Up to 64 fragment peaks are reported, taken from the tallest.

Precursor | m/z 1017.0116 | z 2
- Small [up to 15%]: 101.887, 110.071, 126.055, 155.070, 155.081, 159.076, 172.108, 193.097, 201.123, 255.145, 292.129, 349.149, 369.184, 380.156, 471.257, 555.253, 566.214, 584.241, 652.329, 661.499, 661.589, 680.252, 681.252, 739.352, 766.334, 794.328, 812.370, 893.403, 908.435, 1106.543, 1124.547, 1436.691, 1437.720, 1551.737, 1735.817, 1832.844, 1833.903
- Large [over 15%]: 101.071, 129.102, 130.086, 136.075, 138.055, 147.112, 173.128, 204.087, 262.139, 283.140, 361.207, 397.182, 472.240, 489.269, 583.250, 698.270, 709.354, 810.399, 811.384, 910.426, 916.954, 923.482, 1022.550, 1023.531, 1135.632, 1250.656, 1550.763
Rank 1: SLPGQNE[Carbamidomethyl]DLVLTGYQVDK (moderate)
Measured neutral mass: 2032.009 Da
Peak assignments: 101.07 is Imm-Q | 129.10 is y1-H2O | 130.09 is y1-NH3 | 136.08 is Imm-Y | 147.11 is y1 | 155.08 is internal PG | 159.08 is internal TG | 173.13 is a2 | 201.12 is b2 | 262.14 is y2 | 283.14 is internal PGQ | 292.13 is internal YQ | 349.15 is internal GYQ | 361.21 is y3 | 397.18 is internal PGQN | 471.26 is y4-H2O | 472.24 is y4-NH3 | 489.27 is y4 | 652.33 is y5 | 698.27 is internal PGQNE[Carbamidomethyl]D | 709.35 is y6 | 766.33 is b7-NH3 | 810.40 is y7 | 908.44 is y16-NH3++ | 916.95 is y16++ | 923.48 is y8 | 1022.55 is y9 | 1135.63 is y10 | 1250.66 is y11 | 1550.76 is y13

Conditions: The biological material was derived from Homo sapiens. Sample conditions: material: tape-stripped skin stratum corneum; clinical group: normal skin. The digesting enzyme was trypsin. The spectra come from Q Exactive, and fragmentation was by HCD.